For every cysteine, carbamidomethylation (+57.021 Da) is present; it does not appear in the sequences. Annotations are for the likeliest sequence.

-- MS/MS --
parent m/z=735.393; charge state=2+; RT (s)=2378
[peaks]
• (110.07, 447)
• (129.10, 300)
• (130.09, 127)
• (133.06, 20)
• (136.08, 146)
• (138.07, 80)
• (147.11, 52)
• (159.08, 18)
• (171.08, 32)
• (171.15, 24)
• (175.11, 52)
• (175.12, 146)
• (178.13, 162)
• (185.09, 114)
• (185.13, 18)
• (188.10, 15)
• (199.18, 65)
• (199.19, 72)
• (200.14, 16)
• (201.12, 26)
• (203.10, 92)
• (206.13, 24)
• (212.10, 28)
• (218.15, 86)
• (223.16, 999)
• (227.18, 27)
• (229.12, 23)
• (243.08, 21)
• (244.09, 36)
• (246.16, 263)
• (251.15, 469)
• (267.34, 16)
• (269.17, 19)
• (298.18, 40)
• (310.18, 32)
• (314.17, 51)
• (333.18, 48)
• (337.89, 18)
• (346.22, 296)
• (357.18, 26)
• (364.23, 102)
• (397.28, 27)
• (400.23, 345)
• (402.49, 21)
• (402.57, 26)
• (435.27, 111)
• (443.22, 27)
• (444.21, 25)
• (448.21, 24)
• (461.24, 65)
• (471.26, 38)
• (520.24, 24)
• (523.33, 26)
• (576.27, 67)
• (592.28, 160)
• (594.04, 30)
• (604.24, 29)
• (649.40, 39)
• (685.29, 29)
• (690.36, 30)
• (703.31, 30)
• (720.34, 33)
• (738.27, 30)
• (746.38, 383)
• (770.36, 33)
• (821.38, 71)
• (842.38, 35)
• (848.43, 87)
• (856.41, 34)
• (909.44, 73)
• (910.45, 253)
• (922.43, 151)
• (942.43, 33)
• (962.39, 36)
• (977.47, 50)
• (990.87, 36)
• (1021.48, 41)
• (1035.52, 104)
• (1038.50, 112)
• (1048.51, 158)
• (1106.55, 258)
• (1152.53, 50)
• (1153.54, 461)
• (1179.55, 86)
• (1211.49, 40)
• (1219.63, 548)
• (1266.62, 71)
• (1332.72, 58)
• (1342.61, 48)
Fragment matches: 147.11 y1 +K, 218.15 y2 +A, 333.18 y3 +D, 461.24 y4 +Q, 592.28 y5 +M, 720.34 y6 +Q, 821.38 y7 +T, 922.43 y8 +T, 1035.52 y9 +L, 1106.55 y10 +A, 1219.63 y11 +I, 1332.72 y12 +I, 251.15 b2 +HI, 364.23 b3 +I, 435.27 b4 +A, 649.40 b6 +LT, 129.10 y1-H2O, 130.09 y1-NH3, 200.14 y2-H2O, 201.12 y2-NH3, 443.22 y4-H2O, 444.21 y4-NH3, 703.31 y6-NH3, 346.22 b3-H2O, 223.16 a2, 185.13 int IA, 199.18 int II-CO, 227.18 int II, 244.09 int QD, 110.07 immonium H
Rank 1: HIIALTTQMQDAK - 99%
PTMs: none | Precursor neutral mass: 1468.771 Da | Order taken from the database: none
Further peaks fit a co-eluting peptide: TTLDQYGIQSDAR, 2+, precursor 734.36. Ions: 175.12 y1, 203.10 b2, 246.16 y2, 448.21 y4, 576.27 y5, 746.38 y7, 909.44 y8, 1152.53 y10

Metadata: Organism(s): Schistosoma mansoni. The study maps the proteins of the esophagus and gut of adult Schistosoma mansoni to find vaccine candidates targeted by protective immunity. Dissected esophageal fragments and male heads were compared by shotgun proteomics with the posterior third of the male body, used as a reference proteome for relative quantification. Sample details: material: esophageal fragment; time: adult, 45 days after mouse infection. Peptides were generated by digestion with trypsin.